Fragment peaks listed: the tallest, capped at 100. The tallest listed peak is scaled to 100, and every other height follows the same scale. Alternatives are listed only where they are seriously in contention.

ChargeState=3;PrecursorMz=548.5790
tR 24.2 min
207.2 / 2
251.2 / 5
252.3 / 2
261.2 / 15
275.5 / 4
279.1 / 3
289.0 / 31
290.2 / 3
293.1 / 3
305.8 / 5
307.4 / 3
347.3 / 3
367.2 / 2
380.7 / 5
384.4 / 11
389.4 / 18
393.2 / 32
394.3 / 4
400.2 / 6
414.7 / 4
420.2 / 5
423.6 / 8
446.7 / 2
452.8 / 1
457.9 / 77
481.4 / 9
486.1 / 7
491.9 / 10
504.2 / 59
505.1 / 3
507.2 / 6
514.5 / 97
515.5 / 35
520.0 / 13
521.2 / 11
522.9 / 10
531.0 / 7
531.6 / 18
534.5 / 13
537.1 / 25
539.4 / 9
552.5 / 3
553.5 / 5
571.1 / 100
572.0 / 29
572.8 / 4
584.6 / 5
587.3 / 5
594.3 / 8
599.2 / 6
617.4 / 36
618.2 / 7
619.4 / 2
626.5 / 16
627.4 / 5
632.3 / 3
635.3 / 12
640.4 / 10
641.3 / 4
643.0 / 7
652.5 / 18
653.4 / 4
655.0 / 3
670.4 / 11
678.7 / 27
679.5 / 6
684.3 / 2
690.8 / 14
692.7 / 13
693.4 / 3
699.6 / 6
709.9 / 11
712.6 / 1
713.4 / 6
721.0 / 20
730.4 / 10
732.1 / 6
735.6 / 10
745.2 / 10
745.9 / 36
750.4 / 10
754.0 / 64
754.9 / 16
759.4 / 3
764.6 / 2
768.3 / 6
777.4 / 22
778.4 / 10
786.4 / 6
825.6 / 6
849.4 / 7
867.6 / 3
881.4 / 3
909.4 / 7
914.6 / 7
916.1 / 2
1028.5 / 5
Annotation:
mz,ion
571.1,y10^2+
514.5,y9^2+
457.9,y8^2+
754.0,y13^2+
504.2,b4
617.4,b5
289.0,b2
678.7,y12^2+
777.4,y7
721.0,b12^2+
389.4,y7^2+
261.2,y3
692.7,b11^2+
635.3,y11^2+
730.4,b6
640.4,y6
778.4,y7 M+1
618.2,b5 M+1
914.6,y8
849.4,b7-H2O
713.4,b6-NH3
641.3,y6 M+1
867.6,b7
505.1,b4 M+1
Interpretation: HC[Trioxidation]SQLIHHSYEGGK 0.90
PTMs: trioxidation on C2
Elemental formula: C68H102N22O24S
Theoretical neutral mass: 1642.7158 Da
Mass error: -0.4 ppm
Bond coverage: 10 of 13
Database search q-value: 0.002
From protein: Glutathione S-transferase P (LOC476006, A0A8C0S631)
Position in protein: 86-99
Organism: Canis lupus
Neutral mass: 1642.715 Da
Residues the ladder does not order: S9-E11, G13-K14

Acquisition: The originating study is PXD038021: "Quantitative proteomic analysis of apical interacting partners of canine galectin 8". Sample origin: Canis lupus familiaris. Experimental condition: treatment: GST-galectin 8 pull-down; extract: apical biotinylation and two-step affinity purification. Proteins were proteolysed with trypsin. The instrument was LTQ Orbitrap Elite, and the fragmentation method was CID. Low-resolution MS/MS; allow 0.5 m/z on fragment masses.